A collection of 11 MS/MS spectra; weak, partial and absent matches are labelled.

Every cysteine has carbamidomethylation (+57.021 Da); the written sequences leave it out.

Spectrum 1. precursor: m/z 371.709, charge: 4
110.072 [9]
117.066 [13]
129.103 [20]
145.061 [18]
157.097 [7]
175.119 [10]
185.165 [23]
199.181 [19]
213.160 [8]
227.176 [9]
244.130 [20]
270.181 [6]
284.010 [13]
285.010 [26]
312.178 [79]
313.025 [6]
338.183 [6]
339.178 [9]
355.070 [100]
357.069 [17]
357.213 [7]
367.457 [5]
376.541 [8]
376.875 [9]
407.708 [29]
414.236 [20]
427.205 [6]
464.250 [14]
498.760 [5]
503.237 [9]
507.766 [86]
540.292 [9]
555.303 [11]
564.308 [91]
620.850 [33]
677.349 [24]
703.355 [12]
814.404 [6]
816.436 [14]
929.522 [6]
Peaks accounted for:
m/z 175.119: y1
m/z 312.178: y2
m/z 427.205: y3
m/z 540.292: y4
m/z 677.349: y5
m/z 339.178: y5²⁺
m/z 814.404: y6
m/z 407.708: y6²⁺
m/z 464.250: y7²⁺
m/z 507.766: y8²⁺
m/z 564.308: y9²⁺
m/z 376.541: y9³⁺
m/z 620.850: y10²⁺
m/z 414.236: y10³⁺
m/z 145.061: b2
m/z 244.130: b3
m/z 357.213: b4
m/z 498.760: y8-H2O²⁺
m/z 555.303: y9-H2O²⁺
m/z 117.066: a2
m/z 367.457: p-NH3⁴⁺
m/z 129.103: internal GV-CO
m/z 157.097: internal GV
m/z 185.165: internal VI-CO
m/z 199.181: internal IL-CO
m/z 213.160: internal VI
m/z 227.176: internal IL
m/z 270.181: internal GVI
m/z 338.183: internal SIH
m/z 503.237: internal HHLD
m/z 110.072: immonium H
m/z 376.875: y9³⁺ iso1
Leading candidate: SGVILSIHHLDHR, confident
Order not fixed by the main ion series: S1-G2

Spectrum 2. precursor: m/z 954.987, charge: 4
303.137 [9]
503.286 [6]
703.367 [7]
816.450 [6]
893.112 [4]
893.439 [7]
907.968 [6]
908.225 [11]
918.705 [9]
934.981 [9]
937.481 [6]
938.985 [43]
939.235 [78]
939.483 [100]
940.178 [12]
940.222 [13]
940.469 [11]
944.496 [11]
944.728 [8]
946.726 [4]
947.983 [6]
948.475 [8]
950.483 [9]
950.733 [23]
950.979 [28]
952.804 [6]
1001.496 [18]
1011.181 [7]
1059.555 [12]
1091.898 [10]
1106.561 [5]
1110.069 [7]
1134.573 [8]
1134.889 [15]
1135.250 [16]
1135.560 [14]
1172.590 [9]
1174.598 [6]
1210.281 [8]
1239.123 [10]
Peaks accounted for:
m/z 503.286: y4
m/z 703.367: y6
m/z 816.450: y7
m/z 944.496: y8
m/z 1059.555: y19²⁺
m/z 1110.069: y20²⁺
m/z 1174.598: y21²⁺
m/z 1239.123: y22²⁺
m/z 939.483: y26³⁺
m/z 1134.573: y31³⁺
m/z 303.137: b2
m/z 1001.496: b8
m/z 938.985: p-CH4SO⁴⁺
m/z 950.483: p-H2O⁴⁺
m/z 950.733: p-NH3⁴⁺
m/z 939.235: p-CH4SO⁴⁺ iso1
m/z 950.979: p-NH3⁴⁺ iso1
Leading candidate: (ac)-M(ox)LLEKDVNPGGKEETPGQRPAVTETHQLAELNEK, probable
Order not fixed by the main ion series: M1-L2, E4-N8, P9-K12, P16-H26, A29-E30, L31-K34

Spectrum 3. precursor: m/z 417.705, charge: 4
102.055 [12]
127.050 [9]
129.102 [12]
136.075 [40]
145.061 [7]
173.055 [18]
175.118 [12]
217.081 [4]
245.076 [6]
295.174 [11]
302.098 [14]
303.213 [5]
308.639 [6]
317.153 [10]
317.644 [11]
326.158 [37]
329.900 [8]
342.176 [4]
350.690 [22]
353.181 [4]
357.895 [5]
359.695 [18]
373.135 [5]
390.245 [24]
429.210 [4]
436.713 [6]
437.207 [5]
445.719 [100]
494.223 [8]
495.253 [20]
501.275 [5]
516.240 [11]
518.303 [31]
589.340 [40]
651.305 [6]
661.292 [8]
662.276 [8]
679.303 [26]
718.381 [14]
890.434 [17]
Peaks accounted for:
m/z 175.118: y1
m/z 303.213: y2
m/z 390.245: y3
m/z 518.303: y4
m/z 589.340: y5
m/z 295.174: y5²⁺
m/z 718.381: y6
m/z 359.695: y6²⁺
m/z 890.434: y8
m/z 445.719: y8²⁺
m/z 495.253: y9²⁺
m/z 429.210: b4
m/z 516.240: b5
m/z 679.303: b6
m/z 501.275: y4-NH3
m/z 350.690: y6-H2O²⁺
m/z 436.713: y8-H2O²⁺
m/z 437.207: y8-NH3²⁺
m/z 661.292: b6-H2O
m/z 662.276: b6-NH3
m/z 651.305: a6
m/z 145.061: internal GD-CO
m/z 173.055: internal GD
m/z 217.081: internal DE-CO
m/z 245.076: internal DE
m/z 302.098: internal GDE
m/z 373.135: internal GDEA
m/z 494.223: internal KDSY
m/z 102.055: immonium E
m/z 136.075: immonium Y
Leading candidate: GQKDSYVGDEAQSKR, confident
Order not fixed by the main ion series: G1-D4, G8-D9

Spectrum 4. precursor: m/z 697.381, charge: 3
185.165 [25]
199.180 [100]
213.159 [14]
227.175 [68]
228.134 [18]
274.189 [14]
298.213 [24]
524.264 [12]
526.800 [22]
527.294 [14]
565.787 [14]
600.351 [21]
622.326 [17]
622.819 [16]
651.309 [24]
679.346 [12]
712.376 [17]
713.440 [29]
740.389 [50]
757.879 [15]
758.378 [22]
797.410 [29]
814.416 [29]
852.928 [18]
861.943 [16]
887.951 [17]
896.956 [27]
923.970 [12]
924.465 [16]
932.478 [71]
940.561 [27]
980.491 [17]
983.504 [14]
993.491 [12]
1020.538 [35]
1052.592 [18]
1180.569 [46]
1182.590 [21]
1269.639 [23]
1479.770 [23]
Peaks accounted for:
m/z 712.376: y6
m/z 983.504: y8
m/z 1182.590: y10
m/z 1269.639: y11
m/z 1479.770: y13
m/z 740.389: y13²⁺
m/z 797.410: y14²⁺
m/z 896.956: y16²⁺
m/z 932.478: y17²⁺
m/z 227.175: b2
m/z 298.213: b3
m/z 852.928: y15-NH3²⁺
m/z 887.951: y16-H2O²⁺
m/z 923.970: y17-NH3²⁺
m/z 199.180: a2
m/z 924.465: y17-NH3²⁺ iso1
Leading candidate: LLAAQNPLSQADRPHQLFA, probable
Order not fixed by the main ion series: A4-Q5, P7-L8, Q10-A11, D12-R13, P14-A19

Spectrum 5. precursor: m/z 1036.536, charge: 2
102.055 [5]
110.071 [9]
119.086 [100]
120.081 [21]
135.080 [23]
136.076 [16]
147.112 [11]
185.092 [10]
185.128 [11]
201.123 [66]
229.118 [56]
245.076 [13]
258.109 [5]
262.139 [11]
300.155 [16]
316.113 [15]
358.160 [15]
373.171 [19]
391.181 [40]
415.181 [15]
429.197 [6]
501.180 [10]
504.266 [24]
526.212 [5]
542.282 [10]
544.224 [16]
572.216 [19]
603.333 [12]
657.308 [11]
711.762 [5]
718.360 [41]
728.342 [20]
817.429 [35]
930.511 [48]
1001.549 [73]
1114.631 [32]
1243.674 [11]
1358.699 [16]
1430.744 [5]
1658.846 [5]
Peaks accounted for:
m/z 147.112: y1
m/z 262.139: y2
m/z 391.181: y3
m/z 504.266: y4
m/z 603.333: y5
m/z 718.360: y6
m/z 817.429: y7
m/z 930.511: y8
m/z 1001.549: y9
m/z 1114.631: y10
m/z 1243.674: y11
m/z 1358.699: y12
m/z 373.171: y3-H2O
m/z 185.128: internal LA
m/z 201.123: internal DL-CO
m/z 229.118: internal DL
m/z 245.076: internal DE
m/z 300.155: internal DLA
m/z 316.113: internal ADE
m/z 358.160: internal DEL
m/z 415.181: internal DLAD
m/z 429.197: internal LADE
m/z 102.055: immonium E
Leading candidate: (ac)-LMKDLADELALVDVIEDK, likely or LMK(ac)DLADELALVDVIEDK, unlikely
The peaks do not settle the modification site.

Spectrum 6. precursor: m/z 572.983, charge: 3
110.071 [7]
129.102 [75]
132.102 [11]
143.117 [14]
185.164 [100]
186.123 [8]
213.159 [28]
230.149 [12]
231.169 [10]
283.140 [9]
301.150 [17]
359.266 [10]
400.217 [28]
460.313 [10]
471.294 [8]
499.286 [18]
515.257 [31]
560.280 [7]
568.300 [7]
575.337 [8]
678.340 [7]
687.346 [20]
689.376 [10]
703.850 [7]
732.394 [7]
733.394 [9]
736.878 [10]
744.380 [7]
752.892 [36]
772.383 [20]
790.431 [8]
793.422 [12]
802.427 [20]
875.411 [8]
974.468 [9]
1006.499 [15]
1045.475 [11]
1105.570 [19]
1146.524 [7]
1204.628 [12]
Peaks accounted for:
m/z 132.102: y1
m/z 231.169: y2
m/z 359.266: y3
m/z 460.313: y4
m/z 575.337: y5
m/z 689.376: y6
m/z 790.431: y7
m/z 1006.499: y9
m/z 1105.570: y10
m/z 1204.628: y11
m/z 752.892: y14²⁺
m/z 802.427: y15²⁺
m/z 213.159: b2
m/z 793.422: b15²⁺
m/z 744.380: y14-NH3²⁺
m/z 185.164: a2
m/z 186.123: internal GK
m/z 230.149: internal TK
m/z 301.150: internal DGK
m/z 400.217: internal VDGK
Leading candidate: IVDGKVVSETNDTKVL, confident
Order not fixed by the main ion series: D3-K5, S8-E9

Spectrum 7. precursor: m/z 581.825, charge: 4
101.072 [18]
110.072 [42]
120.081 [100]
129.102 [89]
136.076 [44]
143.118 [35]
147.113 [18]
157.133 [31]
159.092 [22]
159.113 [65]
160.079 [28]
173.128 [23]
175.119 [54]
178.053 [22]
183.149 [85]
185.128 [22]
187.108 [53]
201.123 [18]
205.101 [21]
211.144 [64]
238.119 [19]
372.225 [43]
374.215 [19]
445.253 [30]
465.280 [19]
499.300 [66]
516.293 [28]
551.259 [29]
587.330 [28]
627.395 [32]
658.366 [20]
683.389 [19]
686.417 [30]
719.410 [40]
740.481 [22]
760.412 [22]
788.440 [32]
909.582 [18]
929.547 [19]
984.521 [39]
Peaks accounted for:
m/z 175.119: y1
m/z 374.215: y4
m/z 445.253: y5
m/z 516.293: y6
m/z 587.330: y7
m/z 658.366: y8
m/z 984.521: y12
m/z 187.108: b2
m/z 719.410: b15²⁺
m/z 159.113: a2
m/z 110.072: immonium H
Leading candidate: SVPNVHGALAPLAIPSAAAAAAAAGR, probable
Order not fixed by the main ion series: S1-V2, P3-I14, S16-A18, A23-G25

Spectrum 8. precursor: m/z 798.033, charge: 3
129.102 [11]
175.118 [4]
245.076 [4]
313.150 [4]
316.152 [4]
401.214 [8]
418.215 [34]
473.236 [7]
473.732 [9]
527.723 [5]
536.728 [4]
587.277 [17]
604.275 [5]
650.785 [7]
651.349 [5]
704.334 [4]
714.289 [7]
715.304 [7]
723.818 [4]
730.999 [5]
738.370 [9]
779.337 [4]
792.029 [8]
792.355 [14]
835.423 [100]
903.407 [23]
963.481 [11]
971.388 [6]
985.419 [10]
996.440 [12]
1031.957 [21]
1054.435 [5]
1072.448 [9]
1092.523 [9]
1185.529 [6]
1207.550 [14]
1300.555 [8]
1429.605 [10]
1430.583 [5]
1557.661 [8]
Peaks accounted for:
m/z 175.118: y1
m/z 738.370: y7
m/z 835.423: y8
m/z 418.215: y8²⁺
m/z 963.481: y9
m/z 1092.523: y10
m/z 1207.550: y11
m/z 604.275: y11²⁺
m/z 704.334: y13²⁺
m/z 903.407: y17²⁺
m/z 996.440: y19²⁺
m/z 1031.957: y20²⁺
m/z 401.214: b4
m/z 587.277: b6
m/z 985.419: b10
m/z 1072.448: b11
m/z 536.728: b11²⁺
m/z 1185.529: b12
m/z 1300.555: b13
m/z 650.785: b13²⁺
m/z 1429.605: b14
m/z 715.304: b14²⁺
m/z 1557.661: b15
m/z 779.337: b15²⁺
m/z 473.236: y9-H2O²⁺
m/z 473.732: y9-NH3²⁺
m/z 313.150: b3-NH3
m/z 1054.435: b11-H2O
m/z 527.723: b11-H2O²⁺
m/z 792.029: p-H2O³⁺
m/z 792.355: p-NH3³⁺
m/z 245.076: internal DE
m/z 316.152: internal SLD
Leading candidate: NSKAGEPDGESLDEQPSSSSSKR, confident
Order not fixed by the main ion series: N1-K3, G5-E6, P7-E10, S17-K22

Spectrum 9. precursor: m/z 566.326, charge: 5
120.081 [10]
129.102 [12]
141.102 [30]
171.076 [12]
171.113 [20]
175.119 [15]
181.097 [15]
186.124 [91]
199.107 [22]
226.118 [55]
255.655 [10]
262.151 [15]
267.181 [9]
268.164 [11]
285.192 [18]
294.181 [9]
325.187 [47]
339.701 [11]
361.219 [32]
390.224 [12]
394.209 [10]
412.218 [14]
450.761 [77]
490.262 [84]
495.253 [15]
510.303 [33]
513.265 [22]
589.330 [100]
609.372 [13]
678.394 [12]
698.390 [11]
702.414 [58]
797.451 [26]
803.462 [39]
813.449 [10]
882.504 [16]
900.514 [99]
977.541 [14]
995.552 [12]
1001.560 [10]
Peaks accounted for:
m/z 175.119: y1
m/z 262.151: y2
m/z 361.219: y3
m/z 490.262: y4
m/z 589.330: y5
m/z 702.414: y6
m/z 803.462: y7
m/z 900.514: y8
m/z 450.761: y8²⁺
m/z 1001.560: y9
m/z 882.504: y8-H2O
m/z 390.224: b7-NH3²⁺
m/z 171.113: internal TP-CO
m/z 181.097: internal TP-H2O
m/z 199.107: internal TP
m/z 226.118: internal PQ
m/z 325.187: internal VPQ
m/z 412.218: internal PQVS
m/z 513.265: internal PQVST
Leading candidate: QN(deam)ALLVRYTKKVPQVSTPTLVEVSR, possible or QNALLVRYTKKVPQ(deam)VSTPTLVEVSR, unlikely or QNALLVRYTKKVPQVSTPTLVEVSR via the M+1 peak, unlikely

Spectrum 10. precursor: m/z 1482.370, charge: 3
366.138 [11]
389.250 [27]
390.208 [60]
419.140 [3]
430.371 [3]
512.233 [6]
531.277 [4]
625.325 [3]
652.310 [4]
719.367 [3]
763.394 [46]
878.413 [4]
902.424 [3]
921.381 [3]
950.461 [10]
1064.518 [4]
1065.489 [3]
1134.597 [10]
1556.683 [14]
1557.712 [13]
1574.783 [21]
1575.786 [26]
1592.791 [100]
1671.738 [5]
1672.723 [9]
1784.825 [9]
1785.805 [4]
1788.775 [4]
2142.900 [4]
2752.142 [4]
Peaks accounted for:
m/z 389.250: y3
m/z 763.394: y7
m/z 878.413: y8
m/z 1064.518: y9
m/z 1556.683: y14
m/z 1671.738: y15
m/z 1784.825: y16
m/z 419.140: internal SSDE
Leading candidate: (ac)-AALAHYSPTKELNRKLSSDEMYLLDSGGQYWDGTTDITR, possible

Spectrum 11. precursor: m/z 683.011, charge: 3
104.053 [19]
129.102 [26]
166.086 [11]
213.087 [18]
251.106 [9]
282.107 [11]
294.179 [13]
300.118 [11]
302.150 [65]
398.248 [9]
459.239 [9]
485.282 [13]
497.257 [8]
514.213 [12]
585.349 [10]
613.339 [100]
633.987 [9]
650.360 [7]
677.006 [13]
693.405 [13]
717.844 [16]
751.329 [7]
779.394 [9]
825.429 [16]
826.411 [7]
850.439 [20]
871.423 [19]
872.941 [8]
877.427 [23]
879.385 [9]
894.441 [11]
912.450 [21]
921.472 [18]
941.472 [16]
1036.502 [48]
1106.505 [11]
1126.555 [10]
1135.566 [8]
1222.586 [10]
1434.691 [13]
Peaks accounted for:
m/z 166.086: y1
m/z 294.179: y2
m/z 650.360: y5
m/z 779.394: y6
m/z 850.439: y7
m/z 921.472: y8
m/z 1036.502: y9
m/z 1135.566: y10
m/z 1222.586: y11
m/z 1434.691: y13
m/z 717.844: y13²⁺
m/z 398.248: b4
m/z 485.282: b5
m/z 613.339: b6
m/z 825.429: b8
m/z 912.450: b9
m/z 1126.555: b11
m/z 877.427: b17²⁺
m/z 941.472: b18²⁺
m/z 894.441: b9-H2O
m/z 497.257: b10-H2O²⁺
m/z 585.349: a6
m/z 677.006: p-H2O³⁺
m/z 213.087: internal PD
m/z 282.107: internal PDS-H2O
m/z 300.118: internal PDS
m/z 514.213: internal PDSVD
Leading candidate: RAVASQPDSVDAAERAEKF, confident
Order not fixed by the main ion series: R1-A4, P7-D8, R15-E17

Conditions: The sample is from Homo sapiens. Fragmentation was done with HCD.